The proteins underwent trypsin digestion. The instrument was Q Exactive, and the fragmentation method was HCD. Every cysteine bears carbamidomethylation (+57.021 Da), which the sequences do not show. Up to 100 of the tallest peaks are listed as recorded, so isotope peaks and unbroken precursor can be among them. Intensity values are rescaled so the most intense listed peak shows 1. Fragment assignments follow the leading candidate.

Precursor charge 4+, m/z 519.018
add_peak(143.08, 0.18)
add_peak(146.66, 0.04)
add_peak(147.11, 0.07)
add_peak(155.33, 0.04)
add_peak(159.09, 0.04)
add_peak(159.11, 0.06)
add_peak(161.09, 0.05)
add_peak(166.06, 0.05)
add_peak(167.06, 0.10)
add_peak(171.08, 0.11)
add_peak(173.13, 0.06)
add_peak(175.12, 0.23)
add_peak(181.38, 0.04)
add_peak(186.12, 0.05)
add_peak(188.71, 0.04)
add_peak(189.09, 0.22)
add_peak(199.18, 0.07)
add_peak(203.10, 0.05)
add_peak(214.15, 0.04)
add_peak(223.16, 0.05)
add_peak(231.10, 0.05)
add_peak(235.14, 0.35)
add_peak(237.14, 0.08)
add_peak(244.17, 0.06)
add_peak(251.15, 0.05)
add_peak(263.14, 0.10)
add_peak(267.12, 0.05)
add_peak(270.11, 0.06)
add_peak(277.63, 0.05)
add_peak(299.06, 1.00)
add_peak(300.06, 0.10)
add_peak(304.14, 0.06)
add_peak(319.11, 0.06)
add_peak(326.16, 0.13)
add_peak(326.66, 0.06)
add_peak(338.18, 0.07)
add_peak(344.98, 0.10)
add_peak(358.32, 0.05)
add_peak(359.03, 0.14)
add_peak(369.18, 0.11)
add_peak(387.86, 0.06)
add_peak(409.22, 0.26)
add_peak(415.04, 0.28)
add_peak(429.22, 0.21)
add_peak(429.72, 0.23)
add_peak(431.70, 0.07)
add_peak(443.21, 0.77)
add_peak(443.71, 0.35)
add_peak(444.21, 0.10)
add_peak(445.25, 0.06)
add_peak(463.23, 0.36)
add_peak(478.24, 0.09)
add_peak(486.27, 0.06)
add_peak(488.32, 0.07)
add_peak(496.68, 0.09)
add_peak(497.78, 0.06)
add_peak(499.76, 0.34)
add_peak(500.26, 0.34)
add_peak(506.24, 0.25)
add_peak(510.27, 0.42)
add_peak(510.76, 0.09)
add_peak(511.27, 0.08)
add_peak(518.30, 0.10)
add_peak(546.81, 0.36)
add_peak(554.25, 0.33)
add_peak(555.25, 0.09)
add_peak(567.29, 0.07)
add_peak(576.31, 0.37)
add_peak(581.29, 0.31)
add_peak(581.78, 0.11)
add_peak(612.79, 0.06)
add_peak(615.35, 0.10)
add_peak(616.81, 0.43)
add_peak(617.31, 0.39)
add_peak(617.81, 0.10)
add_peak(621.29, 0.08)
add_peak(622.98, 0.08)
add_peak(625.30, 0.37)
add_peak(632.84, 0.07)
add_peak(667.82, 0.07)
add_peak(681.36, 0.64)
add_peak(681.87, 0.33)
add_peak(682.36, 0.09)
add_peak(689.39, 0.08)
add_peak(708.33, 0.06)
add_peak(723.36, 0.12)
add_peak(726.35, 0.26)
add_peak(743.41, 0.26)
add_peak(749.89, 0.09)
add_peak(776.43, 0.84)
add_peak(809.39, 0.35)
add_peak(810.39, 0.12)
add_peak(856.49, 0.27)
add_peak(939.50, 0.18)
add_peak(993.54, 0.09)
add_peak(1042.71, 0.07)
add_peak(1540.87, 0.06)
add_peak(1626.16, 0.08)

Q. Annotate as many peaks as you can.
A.
m/z 147.11: y1
m/z 161.09: a2
m/z 171.08: b2-18
m/z 189.09: b2
m/z 244.17: y2
m/z 546.81: y10^2
m/z 615.35: y6
m/z 632.84: y12^2
m/z 681.36: y13^2
m/z 681.87: y13^2 M+1
m/z 682.36: y13^2 M+2
m/z 743.41: y7
m/z 749.89: y14^2
m/z 809.39: b8
m/z 810.39: b8 M+1
m/z 856.49: y8
m/z 993.54: y9

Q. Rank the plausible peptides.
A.
- STEGSLHPGDVHIQINSGPK 0.99

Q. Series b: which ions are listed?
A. b2 and b8.

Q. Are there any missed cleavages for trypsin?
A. Missed cleavages: none.

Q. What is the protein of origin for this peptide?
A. E3 ubiquitin-protein ligase RNFT1 (Rnft1, Q9DCN7), residues 29 to 48.